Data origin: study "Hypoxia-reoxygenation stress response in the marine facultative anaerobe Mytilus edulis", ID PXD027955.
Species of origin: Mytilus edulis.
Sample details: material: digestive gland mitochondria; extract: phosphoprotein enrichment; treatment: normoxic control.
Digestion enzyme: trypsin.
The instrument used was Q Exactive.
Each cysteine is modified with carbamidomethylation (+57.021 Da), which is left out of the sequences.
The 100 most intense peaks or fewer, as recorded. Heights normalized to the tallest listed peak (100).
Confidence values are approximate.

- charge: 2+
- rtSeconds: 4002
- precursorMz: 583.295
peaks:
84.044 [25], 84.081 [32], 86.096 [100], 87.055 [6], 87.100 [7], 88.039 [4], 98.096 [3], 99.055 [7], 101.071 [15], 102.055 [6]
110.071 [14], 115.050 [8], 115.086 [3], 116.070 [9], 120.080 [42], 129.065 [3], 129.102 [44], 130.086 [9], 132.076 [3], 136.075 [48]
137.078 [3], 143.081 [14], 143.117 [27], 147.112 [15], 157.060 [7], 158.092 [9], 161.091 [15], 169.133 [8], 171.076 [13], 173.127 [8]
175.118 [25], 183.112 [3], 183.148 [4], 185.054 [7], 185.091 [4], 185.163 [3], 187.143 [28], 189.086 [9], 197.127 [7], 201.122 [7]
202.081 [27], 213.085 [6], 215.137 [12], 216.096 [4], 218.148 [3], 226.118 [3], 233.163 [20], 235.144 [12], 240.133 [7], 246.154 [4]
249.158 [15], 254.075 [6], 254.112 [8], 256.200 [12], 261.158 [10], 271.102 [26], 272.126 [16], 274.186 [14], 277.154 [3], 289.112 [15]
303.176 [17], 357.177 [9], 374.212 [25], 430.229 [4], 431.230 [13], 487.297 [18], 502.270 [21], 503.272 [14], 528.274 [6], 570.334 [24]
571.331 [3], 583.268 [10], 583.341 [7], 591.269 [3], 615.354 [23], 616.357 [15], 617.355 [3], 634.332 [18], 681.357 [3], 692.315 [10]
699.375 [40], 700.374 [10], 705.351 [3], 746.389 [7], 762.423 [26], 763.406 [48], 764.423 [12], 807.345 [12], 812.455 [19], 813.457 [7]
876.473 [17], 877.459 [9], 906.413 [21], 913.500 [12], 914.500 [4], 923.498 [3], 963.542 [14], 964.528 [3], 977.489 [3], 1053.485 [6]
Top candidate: TSTLEM[+15.9949]IAGAR [0.99]
Mods: oxidation on M6
Formula: C47H84N14O18S
Calculated monoisotopic mass: 1164.5809 Da
Share of listed intensity explained: 32%
Protein: Dynamin-like GTPase OPA1, mitochondrial (MEDL_40727, A0A8S3TBF0)
Organism: Mytilus edulis
Fragment annotation: 86.096 is imm. L/I, 699.375 is y7-CH4SO, 374.212 is y4, 84.044 is imm. E-H2O, 175.118 is y1, 570.334 is y6-CH4SO, 812.455 is y8-CH4SO, 634.332 is y6, 487.297 is y5, 303.176 is y3, 272.126 is b3-H2O, 161.091 is a2, 171.076 is b2-H2O, 913.500 is y9-CH4SO, 700.374 is y7-CH4SO isotope, 158.092 is y1-NH3, 189.086 is b2, 87.100 is imm. L/I isotope, 813.457 is y8-CH4SO isotope, 102.055 is imm. E, 246.154 is y2, 914.500 is y9-CH4SO isotope, 977.489 is y9